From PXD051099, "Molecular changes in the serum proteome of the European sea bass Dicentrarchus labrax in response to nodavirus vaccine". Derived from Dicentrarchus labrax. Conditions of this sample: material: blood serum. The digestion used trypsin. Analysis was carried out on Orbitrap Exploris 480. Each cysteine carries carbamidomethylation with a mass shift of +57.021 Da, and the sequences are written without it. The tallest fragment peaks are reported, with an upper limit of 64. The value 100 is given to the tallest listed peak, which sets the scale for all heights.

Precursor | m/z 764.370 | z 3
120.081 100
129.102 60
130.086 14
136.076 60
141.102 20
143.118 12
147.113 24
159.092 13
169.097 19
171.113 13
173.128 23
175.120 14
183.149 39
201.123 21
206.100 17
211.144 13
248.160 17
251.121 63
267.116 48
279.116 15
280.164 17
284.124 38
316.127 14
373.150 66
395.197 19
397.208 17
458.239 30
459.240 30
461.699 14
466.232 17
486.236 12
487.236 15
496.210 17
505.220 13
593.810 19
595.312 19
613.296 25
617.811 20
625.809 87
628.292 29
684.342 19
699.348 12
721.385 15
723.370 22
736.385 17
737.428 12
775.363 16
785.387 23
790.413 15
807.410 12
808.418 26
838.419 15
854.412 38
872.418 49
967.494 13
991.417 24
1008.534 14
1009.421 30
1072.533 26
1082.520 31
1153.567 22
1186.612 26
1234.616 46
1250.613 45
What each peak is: y1 = 147.113, y2 = 248.160, y3 = 395.197, y4 = 466.232, y5 = 613.296, y6 = 684.342, y7 = 785.387, y8 = 872.418, y10 = 1072.533, b6 = 628.292, b7 = 775.363, b9 = 1009.421, y1-18 = 129.102, y1-17 = 130.086, y7-64 = 721.385, y8-64 = 808.418, y8-18 = 854.412, y9-18 = 967.494, y10-64 = 1008.534, b9-18 = 991.417, a2 = 171.113, imm F = 120.081
ID: TPDSNIFM[Oxidation]SPISISTAFAM[Oxidation]TK
Conf.: 99%
Modifications: oxidation on M8 and oxidation on M19; Chemical formula: C100H159N23O34S2; Theoretical neutral mass: 2290.0861 Da; Explained intensity: 36%; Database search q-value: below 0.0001; Protein: Antithrombin-III (serpinc1, A0A8P4GC31); Observed mass: 2290.088 Da; Order taken from the database: T1-I6, M8-S9, P10-I11, S12-I13
Likely also present: MFPADLMQSLM[Oxidation]TK (2+, m/z 764.86): b2 = 279.116, y5 = 595.312, y6 = 723.370, y9 = 1082.520, y11 = 1250.613